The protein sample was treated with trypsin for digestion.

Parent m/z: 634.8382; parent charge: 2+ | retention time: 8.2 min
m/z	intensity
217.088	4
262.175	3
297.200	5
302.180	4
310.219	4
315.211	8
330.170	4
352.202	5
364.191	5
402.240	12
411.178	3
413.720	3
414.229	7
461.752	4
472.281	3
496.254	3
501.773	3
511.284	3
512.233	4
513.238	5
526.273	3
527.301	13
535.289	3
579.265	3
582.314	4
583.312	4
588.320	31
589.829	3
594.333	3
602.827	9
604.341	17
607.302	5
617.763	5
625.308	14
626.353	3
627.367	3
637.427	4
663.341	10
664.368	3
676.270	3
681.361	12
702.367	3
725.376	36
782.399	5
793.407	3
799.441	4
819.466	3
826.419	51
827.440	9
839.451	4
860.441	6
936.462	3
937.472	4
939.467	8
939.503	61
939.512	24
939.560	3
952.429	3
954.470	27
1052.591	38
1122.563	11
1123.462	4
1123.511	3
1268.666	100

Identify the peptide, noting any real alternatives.
SEILTHWSPAK - very strong, 99%

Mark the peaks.
1268.67 [p] | 939.50 [y8] | 826.42 [y7] | 1052.59 [y9] | 725.38 [y6] | 588.32 [y5] | 954.47 [b8] | 402.24 [y4] | 681.36 [b6] | 1122.56 [b10] | 663.34 [b6-H2O] | 352.20 [internal LTH] | 330.17 [b3] | 461.75 [y8-NH3++] | 582.31 [y10-H2O++] | 937.47 [b8-H2O isotope] | 413.72 [y7++] | 526.27 [b9++] | 411.18 [internal HWS] | 936.46 [b8-H2O]

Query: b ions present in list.
b3, b6, b8, b9 and b10.

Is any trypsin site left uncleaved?
Zero.

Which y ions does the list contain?
y4, y5, y6, y7, y8 and y9.

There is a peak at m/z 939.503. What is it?
What appears at m/z 939.503 is y8, namely the last 8 residues (LTHWSPAK), charge 1+.